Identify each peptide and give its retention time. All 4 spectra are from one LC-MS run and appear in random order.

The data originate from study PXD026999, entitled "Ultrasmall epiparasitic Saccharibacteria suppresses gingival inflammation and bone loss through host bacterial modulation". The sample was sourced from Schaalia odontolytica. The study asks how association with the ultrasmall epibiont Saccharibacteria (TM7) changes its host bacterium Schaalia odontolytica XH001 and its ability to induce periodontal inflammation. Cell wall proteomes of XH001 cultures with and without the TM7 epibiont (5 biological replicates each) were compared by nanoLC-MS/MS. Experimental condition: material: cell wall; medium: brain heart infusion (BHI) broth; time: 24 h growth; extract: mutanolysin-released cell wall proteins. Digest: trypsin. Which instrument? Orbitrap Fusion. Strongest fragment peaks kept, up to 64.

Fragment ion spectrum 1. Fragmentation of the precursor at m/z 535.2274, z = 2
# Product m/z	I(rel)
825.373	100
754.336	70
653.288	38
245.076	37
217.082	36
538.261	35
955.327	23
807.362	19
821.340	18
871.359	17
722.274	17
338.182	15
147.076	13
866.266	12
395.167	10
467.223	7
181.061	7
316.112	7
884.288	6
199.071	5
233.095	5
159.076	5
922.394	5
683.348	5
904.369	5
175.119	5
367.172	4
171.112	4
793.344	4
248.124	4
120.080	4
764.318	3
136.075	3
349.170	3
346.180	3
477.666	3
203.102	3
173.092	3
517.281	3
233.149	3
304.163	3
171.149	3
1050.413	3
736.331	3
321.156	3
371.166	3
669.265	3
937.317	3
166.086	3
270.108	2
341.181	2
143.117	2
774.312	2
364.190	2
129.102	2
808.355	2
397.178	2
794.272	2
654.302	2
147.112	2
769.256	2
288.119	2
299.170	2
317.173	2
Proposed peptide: DEATDAEYR - 99%
Fragment matches: imm Y (136.075), internal-AT (173.092), y1 (175.119), a2 (217.082), b2 (245.076), a3 (288.119), b3 (316.112), y2-NH3 (321.156), y2 (338.182), y3 (467.223), y4 (538.261), y5 (653.288), y6-H2O (736.331), y6 (754.336), y7-H2O (807.362), y7 (825.373)
Retention time: 122.7 min

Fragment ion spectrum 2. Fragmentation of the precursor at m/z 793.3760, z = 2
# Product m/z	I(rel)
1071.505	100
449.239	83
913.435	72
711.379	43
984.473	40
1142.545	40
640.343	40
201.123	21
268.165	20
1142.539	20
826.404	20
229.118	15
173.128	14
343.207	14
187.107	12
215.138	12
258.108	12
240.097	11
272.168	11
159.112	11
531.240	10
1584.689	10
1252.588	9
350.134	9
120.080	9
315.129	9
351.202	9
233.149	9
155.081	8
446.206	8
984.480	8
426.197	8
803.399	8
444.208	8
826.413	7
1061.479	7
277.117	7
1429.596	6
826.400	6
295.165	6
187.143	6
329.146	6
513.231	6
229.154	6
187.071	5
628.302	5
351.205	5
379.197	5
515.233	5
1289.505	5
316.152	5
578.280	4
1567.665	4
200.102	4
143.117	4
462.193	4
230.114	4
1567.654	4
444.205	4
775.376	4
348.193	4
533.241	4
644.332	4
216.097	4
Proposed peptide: SVEQASASDAPAEAPR - 99%
Fragment matches: a2 (159.112), internal-DA (187.071), b2 (187.107), internal-QA (200.102), internal-VE-CO (201.123), internal-VE (229.118), internal-ASA (230.114), internal-EQ-H2O (240.097), internal-EQ (258.108), y2 (272.168), b3 (316.152), internal-EQA (329.146), y3 (343.207), b4-H2O (426.197), b4 (444.208), y6 (640.343), y7 (711.379), y8 (826.404), y9 (913.435), y10 (984.473), y11 (1071.505), y12 (1142.545), y13-H2O (1252.588)
Retention time: 115.4 min

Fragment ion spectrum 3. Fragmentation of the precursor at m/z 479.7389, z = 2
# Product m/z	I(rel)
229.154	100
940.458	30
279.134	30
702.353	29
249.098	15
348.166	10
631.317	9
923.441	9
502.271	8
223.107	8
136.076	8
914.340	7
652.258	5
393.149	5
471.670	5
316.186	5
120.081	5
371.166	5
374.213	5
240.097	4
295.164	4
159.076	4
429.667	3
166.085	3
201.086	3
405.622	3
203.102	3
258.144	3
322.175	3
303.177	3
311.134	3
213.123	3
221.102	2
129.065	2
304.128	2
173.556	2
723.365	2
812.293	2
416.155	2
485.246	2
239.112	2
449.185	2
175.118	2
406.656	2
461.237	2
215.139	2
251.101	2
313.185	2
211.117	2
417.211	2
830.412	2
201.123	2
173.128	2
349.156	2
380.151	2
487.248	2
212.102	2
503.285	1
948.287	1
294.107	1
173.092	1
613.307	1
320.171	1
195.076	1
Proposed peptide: QQAEQAQR - 99%
Fragment matches: y1 (175.118), b2-H2O (239.112), b2-NH3 (240.097), y2 (303.177), b3-NH3 (311.134), y3 (374.213), y4-NH3 (485.246), y4 (502.271), y5-H2O (613.307), y5 (631.317), y6 (702.353), y7 (830.412)
Retention time: 95.5 min

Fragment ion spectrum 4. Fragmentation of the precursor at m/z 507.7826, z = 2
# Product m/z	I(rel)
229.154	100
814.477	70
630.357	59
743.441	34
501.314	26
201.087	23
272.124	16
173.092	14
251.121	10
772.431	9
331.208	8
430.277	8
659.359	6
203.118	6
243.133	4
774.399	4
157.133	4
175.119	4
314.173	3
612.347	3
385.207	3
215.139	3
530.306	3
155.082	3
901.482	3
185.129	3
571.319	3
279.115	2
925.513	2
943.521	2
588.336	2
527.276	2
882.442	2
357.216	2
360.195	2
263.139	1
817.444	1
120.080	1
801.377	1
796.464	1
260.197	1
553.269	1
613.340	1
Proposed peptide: AEALEAVGVR - 99%
Fragment matches: internal-AL-CO (157.133), a2 (173.092), y1 (175.119), internal-AL (185.129), b2 (201.087), internal-LE-CO (215.139), internal-LE (243.133), b3 (272.124), internal-EAL (314.173), y3 (331.208), a4 (357.216), b4 (385.207), y4 (430.277), y5 (501.314), y6-H2O (612.347), y6 (630.357), y7 (743.441), y8-H2O (796.464), y8 (814.477), y9-H2O (925.513), y9 (943.521)
Retention time: 148.9 min